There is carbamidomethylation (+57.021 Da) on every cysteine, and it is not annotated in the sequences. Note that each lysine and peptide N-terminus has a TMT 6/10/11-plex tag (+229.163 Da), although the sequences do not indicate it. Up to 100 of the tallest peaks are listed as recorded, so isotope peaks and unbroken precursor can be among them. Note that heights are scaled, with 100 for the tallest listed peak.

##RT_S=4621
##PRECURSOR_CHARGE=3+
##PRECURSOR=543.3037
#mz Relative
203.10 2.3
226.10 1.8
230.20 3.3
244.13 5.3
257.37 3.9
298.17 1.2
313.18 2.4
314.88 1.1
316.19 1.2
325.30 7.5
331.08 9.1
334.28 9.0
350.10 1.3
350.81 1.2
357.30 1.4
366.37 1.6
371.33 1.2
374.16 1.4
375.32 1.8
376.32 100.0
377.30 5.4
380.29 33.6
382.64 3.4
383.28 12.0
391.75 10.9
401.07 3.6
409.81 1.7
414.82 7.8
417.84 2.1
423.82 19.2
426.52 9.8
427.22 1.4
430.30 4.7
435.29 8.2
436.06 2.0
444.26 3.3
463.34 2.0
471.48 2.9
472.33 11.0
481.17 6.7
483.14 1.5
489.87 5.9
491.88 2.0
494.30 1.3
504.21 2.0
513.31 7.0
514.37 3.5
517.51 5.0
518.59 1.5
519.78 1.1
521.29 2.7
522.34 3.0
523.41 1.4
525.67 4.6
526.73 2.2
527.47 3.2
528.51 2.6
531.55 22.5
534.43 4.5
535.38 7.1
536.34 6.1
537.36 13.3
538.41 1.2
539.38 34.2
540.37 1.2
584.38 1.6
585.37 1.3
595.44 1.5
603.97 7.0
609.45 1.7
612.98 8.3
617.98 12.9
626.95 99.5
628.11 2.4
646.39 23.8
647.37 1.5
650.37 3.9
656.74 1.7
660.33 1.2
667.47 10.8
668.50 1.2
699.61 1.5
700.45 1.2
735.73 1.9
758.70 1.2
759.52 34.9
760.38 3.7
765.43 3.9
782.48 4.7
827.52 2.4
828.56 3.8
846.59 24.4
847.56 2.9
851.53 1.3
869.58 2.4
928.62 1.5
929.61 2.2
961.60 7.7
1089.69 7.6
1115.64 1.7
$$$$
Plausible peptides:
- SISELSDQYK (99%)
Modified residues: only the fixed ones | Backbone bonds with an ion: 8 of 9 | Precursor neutral mass: 1626.889 Da
Fragment matches: y3²⁺ (334.28), y1 (376.32), y1+i (377.30), b5²⁺ (380.29), y4²⁺ (391.75), b6-H2O²⁺ (414.82), b6²⁺ (423.82), y5-H2O²⁺ (426.52), b2 (430.30), y5²⁺ (435.29), b7-H2O²⁺ (472.33), y6²⁺ (491.88), b3 (517.51), b3+i (518.59), y2-NH3 (522.34), p-H2O³⁺ (537.36), y2 (539.38), y2+i (540.37), b9-H2O²⁺ (617.98), b9²⁺ (626.95), b4 (646.39), b4+i (647.37), y3 (667.47), y3+i (668.50), b5 (759.52), b5+i (760.38), y4-NH3 (765.43), y4 (782.48), b6-H2O (828.56), b6 (846.59), b6+i (847.56), y5 (869.58), b7 (961.60), b8 (1089.69)

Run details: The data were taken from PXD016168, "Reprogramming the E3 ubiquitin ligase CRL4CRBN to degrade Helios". Species: Homo sapiens. Experimental condition: run type: fraction series; strain: Jurkat; material: cells; health: T-cell acute lymphoblastic leukemia cell line; time: 4 hours; tmt channels: vehicle (DMSO) x3, ALV1 1 µM, ALV2 1 µM; fraction: 16. The proteins were cleaved with trypsin. The mass spectrometer used was Orbitrap Fusion Lumos, with CID as the fragmentation method. The fragment scans are low resolution (about ±0.5 m/z).